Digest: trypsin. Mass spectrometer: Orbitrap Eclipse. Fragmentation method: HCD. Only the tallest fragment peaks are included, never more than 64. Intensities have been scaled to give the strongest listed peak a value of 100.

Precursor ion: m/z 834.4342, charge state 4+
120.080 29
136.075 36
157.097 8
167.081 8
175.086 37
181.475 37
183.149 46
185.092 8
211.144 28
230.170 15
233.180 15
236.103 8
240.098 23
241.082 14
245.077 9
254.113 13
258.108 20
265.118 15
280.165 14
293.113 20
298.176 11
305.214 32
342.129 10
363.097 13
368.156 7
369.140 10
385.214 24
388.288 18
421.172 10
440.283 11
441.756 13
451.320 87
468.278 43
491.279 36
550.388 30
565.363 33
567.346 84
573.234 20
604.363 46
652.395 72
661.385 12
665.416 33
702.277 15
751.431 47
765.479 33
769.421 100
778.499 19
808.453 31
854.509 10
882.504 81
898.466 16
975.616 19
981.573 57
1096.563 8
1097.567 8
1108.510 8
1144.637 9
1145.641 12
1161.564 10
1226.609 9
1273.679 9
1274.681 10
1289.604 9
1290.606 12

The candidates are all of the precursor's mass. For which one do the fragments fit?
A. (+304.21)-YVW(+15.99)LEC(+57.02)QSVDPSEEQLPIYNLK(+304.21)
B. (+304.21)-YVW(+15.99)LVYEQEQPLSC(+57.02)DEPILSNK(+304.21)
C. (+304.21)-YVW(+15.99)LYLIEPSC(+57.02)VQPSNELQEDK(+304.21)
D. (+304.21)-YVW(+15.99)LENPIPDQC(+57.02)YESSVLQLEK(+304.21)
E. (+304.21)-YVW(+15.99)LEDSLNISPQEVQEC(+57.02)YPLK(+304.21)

The answer is B. Looking at matched b and y ions, we get 5 for A, 12 for B, 5 for C, 6 for D and 5 for E.

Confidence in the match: 90%
Peak annotations:
b3 769.421
y1 451.320
b2 567.346
b4 882.504
y3 652.395
b5 981.573
internal PL-CO 183.149
b1 468.278
immonium Y 136.075
y4 765.479
y2 565.363
intact tag 305.214
internal PL 211.144
internal EQ-H2O 240.098
internal EQ 258.108
internal PLSC(+57.02)D 573.234
internal YE 293.113
y6 975.616
internal YE-CO 265.118
internal PLSC(+57.02)DE 702.277
internal PLS-H2O 280.165
internal SC(+57.02)D 363.097
b6 isotope 1145.641
a1 440.283
internal PLS 298.176
b7 isotope 1274.681
internal YEQ 421.172
internal DEP 342.129
a4 854.509
internal DE 245.077
b7 1273.679
b6 1144.637